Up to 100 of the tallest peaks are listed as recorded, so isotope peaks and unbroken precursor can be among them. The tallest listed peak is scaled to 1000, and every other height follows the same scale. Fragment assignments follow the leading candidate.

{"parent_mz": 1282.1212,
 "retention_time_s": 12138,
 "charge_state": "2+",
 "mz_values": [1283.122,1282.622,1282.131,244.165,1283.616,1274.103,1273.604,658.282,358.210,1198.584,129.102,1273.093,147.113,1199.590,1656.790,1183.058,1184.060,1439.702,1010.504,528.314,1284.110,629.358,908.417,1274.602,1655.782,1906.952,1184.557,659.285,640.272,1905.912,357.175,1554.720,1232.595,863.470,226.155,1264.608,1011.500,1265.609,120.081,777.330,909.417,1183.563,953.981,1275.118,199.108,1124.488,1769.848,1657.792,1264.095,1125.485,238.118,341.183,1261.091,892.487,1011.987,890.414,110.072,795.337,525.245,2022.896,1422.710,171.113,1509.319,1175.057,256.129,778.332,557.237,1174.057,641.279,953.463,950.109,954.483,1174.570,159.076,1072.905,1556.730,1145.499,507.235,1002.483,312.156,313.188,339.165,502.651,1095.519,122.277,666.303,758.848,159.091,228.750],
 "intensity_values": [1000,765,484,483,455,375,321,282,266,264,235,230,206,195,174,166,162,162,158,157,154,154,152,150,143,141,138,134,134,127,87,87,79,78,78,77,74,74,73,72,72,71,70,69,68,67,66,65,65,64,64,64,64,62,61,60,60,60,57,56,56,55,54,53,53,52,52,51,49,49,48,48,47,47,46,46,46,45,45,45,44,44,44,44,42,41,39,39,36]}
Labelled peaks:
* 244.165 = y2
* 1274.103 = precursor-18^2+2i
* 1273.604 = precursor-18^2+i
* 658.282 = b6
* 358.210 = y3
* 1198.584 = y11
* 129.102 = y1-18
* 1273.093 = precursor-18^2
* 147.113 = y1
* 1199.590 = y11+i
* 1656.790 = y15+i
* 1183.058 = y21^2
* 1184.060 = y21^2+2i
* 1439.702 = y13
* 528.314 = y5
* 629.358 = y6
* 908.417 = b8
* 1274.602 = precursor-18^2+3i
* 1655.782 = y15
* 1184.557 = y21^2+3i
* 659.285 = b6+i
* 640.272 = b6-18
* 1905.912 = y17
* 357.175 = b4
* 863.470 = y8
* 226.155 = y2-18
* 120.081 = Imm-F
* 777.330 = b7-18
* 909.417 = b8+i
* 1183.563 = y21^2+i
* 199.108 = b2
* 1124.488 = b10
* 1657.792 = y15+2i
* 1125.485 = b10+i
* 238.118 = b3-18
* 341.183 = y3-17
* 890.414 = b8-18
* 110.072 = Imm-H
* 795.337 = b7
* 525.245 = b5-18
* 1422.710 = y13-17
* 171.113 = a2
* 256.129 = b3
* 778.332 = b7-18+i
* 557.237 = int(PGTWN[+0.9840])
* 1174.057 = y21-18^2
* 641.279 = b6-18+i
* 953.463 = y17^2
* 159.076 = int(GT)
* 1002.483 = y18-17^2
* 339.165 = b4-18
* 1095.519 = y19-17^2
* 159.091 = Imm-W
Interpretation: TPGTWN[+0.9840]HITDQIGMFSFTGLNPK (near certain, 99%)
Mods: deamidation on N6
Formula: C116H171N29O35S
Calculated mass: 2562.2213 Da
Intensity explained: 58%
Species: Homo sapiens
Observed mass: 2562.228 Da

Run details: The sample was sourced from Homo sapiens. Experimental condition: method: Q Exactive, LC-MS/MS. Proteolysis: trypsin. Which fragmentation method? HCD.